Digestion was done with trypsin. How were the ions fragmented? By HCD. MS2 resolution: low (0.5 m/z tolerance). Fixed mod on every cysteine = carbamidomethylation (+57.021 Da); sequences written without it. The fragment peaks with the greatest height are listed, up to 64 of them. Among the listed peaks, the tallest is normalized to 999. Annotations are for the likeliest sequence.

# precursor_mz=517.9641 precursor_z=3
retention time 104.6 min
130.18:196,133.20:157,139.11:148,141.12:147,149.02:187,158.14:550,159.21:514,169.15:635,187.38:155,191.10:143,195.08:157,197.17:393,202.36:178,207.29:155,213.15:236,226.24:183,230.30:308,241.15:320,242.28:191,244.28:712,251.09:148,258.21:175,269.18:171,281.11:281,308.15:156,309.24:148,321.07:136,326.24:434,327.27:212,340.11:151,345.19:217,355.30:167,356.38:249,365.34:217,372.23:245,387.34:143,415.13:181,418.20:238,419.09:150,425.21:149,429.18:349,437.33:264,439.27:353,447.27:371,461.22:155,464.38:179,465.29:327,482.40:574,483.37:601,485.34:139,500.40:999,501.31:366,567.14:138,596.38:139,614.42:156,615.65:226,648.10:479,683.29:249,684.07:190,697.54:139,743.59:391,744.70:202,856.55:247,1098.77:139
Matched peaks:
m/z 244.28: y2+
m/z 372.23: y3+
m/z 614.42: y5+
m/z 743.59: y6+
m/z 856.55: y7+
m/z 429.18: y7++
m/z 1098.77: y9+
m/z 648.10: y11++
m/z 258.21: b2+
m/z 226.24: y2-H2O+
m/z 596.38: y5-H2O+
m/z 230.30: a2+
m/z 355.30: b3+ or y3-NH3+
m/z 485.34: y4+ or y8++
m/z 744.70: y6+ isotope
Sequence: WAPVELIEELKPK
ID confidence: 0.99
Alternative assignments: none close
Molecular formula: C74H118N16O20 | Precursor error: -0.2 ppm | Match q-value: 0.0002 | Organism: Deinococcus radiodurans | Order taken from the database: W1-A2, P3-V4, E5-L6, E9-L10, P12-K13